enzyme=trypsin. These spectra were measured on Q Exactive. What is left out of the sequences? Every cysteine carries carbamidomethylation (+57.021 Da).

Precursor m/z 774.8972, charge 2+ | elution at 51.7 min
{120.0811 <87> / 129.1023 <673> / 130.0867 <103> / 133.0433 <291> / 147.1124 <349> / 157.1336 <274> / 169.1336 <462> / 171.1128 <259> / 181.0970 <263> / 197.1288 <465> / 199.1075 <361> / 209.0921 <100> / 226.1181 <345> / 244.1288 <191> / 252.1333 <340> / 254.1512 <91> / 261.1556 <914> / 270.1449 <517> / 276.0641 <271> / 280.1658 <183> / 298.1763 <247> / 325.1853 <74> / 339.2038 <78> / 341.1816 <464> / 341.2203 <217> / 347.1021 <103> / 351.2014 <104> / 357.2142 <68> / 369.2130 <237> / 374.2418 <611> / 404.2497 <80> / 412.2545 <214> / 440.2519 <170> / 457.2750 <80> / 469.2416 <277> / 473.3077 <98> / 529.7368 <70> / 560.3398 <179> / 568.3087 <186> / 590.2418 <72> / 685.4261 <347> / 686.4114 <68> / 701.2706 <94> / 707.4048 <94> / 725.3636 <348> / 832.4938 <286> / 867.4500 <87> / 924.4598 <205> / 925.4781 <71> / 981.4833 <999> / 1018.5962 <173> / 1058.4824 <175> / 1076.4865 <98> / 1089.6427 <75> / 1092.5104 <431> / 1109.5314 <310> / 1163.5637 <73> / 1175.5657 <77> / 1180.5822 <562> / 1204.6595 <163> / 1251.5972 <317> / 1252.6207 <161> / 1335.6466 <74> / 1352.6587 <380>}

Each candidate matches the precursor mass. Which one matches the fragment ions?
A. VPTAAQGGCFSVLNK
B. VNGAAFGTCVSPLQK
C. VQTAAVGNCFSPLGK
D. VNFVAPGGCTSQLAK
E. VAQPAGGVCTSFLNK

A fits best.

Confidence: 0.99
Fragment annotation: 120.0811 (F immonium) | 129.1023 (y1-H2O) | 130.0867 (y1-NH3) | 133.0433 (C(cam) immonium) | 147.1124 (y1) | 169.1336 (a2) | 171.1128 (internal PT-CO) | 181.0970 (internal PT-H2O) | 197.1288 (b2) | 199.1075 (internal PT) | 244.1288 (y2-NH3) | 252.1333 (internal PTA-H2O) | 261.1556 (y2) | 270.1449 (internal PTA) | 280.1658 (b3-H2O) | 298.1763 (b3) | 341.1816 (internal PTAA) | 341.2203 (a4) | 351.2014 (b4-H2O) | 357.2142 (y3-NH3) | 369.2130 (b4) | 374.2418 (y3) | 412.2545 (a5) | 440.2519 (b5) | 469.2416 (internal PTAAQ) | 473.3077 (y4) | 560.3398 (y5) | 568.3087 (b6) | 707.4048 (y6) | 725.3636 (y14(2+)) | 867.4500 (y7) | 924.4598 (y8) | 981.4833 (y9) | 1058.4824 (b11-H2O) | 1076.4865 (b11) | 1092.5104 (y10-NH3) | 1109.5314 (y10) | 1163.5637 (y11-NH3) | 1175.5657 (b12) | 1180.5822 (y11) | 1251.5972 (y12) | 1335.6466 (y13-NH3) | 1352.6587 (y13)